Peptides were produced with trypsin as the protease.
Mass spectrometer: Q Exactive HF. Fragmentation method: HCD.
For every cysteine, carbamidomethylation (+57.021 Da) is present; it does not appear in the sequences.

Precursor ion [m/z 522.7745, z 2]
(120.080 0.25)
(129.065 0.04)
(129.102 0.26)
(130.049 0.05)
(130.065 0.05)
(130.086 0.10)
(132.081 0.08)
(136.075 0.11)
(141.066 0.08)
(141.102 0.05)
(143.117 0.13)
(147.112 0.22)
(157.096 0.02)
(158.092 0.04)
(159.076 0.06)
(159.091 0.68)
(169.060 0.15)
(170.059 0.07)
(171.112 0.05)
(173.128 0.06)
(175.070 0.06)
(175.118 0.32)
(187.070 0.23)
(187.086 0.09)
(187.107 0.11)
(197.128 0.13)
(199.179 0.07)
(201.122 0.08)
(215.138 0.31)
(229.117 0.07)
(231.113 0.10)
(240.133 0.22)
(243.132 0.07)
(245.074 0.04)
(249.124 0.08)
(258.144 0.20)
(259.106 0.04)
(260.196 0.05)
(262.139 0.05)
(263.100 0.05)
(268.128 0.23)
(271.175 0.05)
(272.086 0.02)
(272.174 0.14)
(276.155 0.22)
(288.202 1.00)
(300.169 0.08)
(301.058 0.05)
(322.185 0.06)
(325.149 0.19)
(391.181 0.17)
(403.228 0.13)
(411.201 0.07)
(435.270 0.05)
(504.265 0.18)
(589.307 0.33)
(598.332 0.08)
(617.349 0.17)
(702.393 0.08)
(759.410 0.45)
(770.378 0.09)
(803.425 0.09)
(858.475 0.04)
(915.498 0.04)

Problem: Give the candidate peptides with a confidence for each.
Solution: {"EGVGLWDIR": 0.99}

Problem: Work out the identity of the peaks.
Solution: 129.102 (internal GV-CO) | 143.117 (internal GL-CO) | 157.096 (internal GV) | 158.092 (y1-NH3) | 159.076 (a2) | 159.091 (Imm-W) | 169.060 (b2-H2O) | 171.112 (internal GL) | 175.118 (y1) | 187.070 (b2) | 201.122 (internal DI-CO) | 229.117 (internal DI) | 258.144 (a3) | 268.128 (b3-H2O) | 271.175 (y2-NH3) | 272.174 (internal LW-CO) | 288.202 (y2) | 300.169 (internal LW) | 325.149 (b4-H2O) | 403.228 (y3) | 589.307 (y4) | 702.393 (y5) | 759.410 (y6) | 858.475 (y7) | 915.498 (y8)
Probably mixed in: ELWIIDEK, charge 2, m/z 523.28; its peaks: 147.112 (y1) | 243.132 (b2) | 276.155 (y2) | 391.181 (y3) | 504.265 (y4) | 617.349 (y5) | 803.425 (y6)